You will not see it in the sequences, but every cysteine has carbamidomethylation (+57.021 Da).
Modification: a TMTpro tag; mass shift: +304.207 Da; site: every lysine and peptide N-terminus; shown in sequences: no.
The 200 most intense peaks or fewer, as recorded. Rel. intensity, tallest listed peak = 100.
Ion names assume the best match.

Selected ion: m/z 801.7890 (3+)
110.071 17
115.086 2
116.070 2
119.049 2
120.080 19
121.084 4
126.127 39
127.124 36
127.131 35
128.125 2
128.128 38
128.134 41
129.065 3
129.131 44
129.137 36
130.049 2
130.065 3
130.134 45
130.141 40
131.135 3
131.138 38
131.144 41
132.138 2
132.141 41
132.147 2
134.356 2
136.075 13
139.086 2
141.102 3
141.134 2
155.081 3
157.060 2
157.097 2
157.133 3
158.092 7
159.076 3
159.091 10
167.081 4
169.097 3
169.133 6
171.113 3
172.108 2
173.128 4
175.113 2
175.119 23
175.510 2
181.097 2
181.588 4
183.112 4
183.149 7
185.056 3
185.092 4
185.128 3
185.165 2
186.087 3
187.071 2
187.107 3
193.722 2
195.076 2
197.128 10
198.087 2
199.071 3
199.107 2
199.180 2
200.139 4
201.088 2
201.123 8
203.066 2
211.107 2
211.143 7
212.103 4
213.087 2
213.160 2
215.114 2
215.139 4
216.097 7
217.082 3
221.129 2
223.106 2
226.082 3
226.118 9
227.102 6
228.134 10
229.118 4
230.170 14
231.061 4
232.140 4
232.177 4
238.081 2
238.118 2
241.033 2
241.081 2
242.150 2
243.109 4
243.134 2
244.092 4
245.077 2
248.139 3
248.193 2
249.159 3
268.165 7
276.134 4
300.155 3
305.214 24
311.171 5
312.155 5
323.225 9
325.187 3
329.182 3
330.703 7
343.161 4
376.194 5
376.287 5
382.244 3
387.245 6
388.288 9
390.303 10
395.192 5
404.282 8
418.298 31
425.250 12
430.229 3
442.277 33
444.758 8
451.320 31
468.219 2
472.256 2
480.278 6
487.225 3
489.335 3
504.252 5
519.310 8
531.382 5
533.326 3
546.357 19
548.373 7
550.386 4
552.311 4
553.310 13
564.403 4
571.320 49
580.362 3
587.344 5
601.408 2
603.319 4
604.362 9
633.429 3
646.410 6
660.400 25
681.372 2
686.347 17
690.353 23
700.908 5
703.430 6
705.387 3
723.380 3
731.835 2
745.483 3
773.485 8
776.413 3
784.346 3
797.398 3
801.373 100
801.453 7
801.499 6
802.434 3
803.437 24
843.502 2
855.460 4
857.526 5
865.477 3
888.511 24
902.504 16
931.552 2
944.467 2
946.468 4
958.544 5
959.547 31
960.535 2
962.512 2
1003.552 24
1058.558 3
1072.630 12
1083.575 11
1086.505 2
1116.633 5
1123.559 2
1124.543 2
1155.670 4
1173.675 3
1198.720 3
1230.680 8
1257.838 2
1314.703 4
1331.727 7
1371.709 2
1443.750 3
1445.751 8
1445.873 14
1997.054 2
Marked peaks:
- y1, 175.119
- y3, 376.194
- y4, 504.252
- y5, 603.319
- y6, 690.353
- y7, 803.437
- y8, 902.504
- y9, 1003.552
- y10, 1116.633
- y11, 1230.680
- y12, 1331.727
- b1, 418.298
- b2, 546.357
- b3, 660.400
- b4, 773.485
- b5, 888.511
- b6, 959.547
- b7, 1072.630
- b8, 1173.675
- y1-NH3, 158.092
- y4-NH3, 487.225
- y12-NH3, 1314.703
- b8-H2O, 1155.670
- a1, 390.303
- a4, 745.483
- a6, 931.552
- internal LDA, 300.155
- internal LTN-H2O, 311.171
- internal LTN, 329.182
- internal NLD, 343.161
- internal TNLT, 430.229
- whole tag, 305.214
- reporter, 126.127
- reporter, 127.124
- reporter, 127.131
- reporter, 128.125
- reporter, 128.128
- reporter, 128.134
- reporter, 129.131
- reporter, 129.137
- reporter, 130.134
- reporter, 130.141
- reporter, 131.135
- reporter, 131.138
- reporter, 131.144
- reporter, 132.138
- reporter, 132.141
- reporter, 132.147
Call: LQNLDALTNLTVLSVQSNR, probability 0.99
Theoretical neutral mass: 2402.3454 Da | Precursor mass error: -0.1 ppm | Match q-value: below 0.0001 | Protein match: Protein phosphatase 1 regulatory subunit 7 (Ppp1r7, Q3UM45) | Location: 224-242 | Taxon: Mus musculus | Precursor neutral mass: 2402.345 Da | Stretches of unproven order: S17-N18

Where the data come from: The biological source of the sample is Mus musculus. Cell lysis in SDS/TEAB, S-trap trypsin digestion, TMTpro labelling, basic pH fractionation into 12 concatenated fractions; part analysed as total proteome, rest Fe-NTA phosphopeptide enriched; nanoLC C18 120 min gradient, Orbitrap Eclipse DDA. Recorded for this sample: material: chondrocytes; extract: total protein (unenriched); fraction: 06. Enzyme: trypsin.